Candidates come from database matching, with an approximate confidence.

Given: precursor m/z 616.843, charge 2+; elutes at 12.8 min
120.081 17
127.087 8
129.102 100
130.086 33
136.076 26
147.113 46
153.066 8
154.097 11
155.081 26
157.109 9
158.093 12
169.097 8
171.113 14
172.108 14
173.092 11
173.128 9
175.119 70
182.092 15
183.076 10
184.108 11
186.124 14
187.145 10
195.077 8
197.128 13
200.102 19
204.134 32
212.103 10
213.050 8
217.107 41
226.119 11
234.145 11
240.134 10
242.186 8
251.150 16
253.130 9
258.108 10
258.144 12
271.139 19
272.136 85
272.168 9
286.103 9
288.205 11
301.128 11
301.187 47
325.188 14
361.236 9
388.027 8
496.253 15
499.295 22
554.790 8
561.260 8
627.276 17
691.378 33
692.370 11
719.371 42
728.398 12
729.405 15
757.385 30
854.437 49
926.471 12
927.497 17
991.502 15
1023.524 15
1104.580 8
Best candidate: KLHYNVTTTR
Reliability: 99%
Mods: none
Molecular formula: C54H89N17O16
Intensity explained: 20%
Backbone bonds with an ion: 5 of 9
Labelled peaks: 136.076 immonium Y, 157.109 y1-H2O, 158.093 y1-NH3, 175.119 y1, 242.186 b2, 361.236 b3-H2O, 496.253 y8^2, 691.378 y6, 854.437 y7, 991.502 y8, 1104.580 y9

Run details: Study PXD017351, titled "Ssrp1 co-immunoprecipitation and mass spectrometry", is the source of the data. The sample was prepared from Mus musculus. Sample conditions: strain: E14 embryonic stem cells; material: cells; treatment: control: 3HA tag only (empty pCAG-3HA); extract: anti-HA immunoprecipitation. Digestion enzyme: trypsin. For these measurements the instrument was Q Exactive and fragmentation was done by HCD.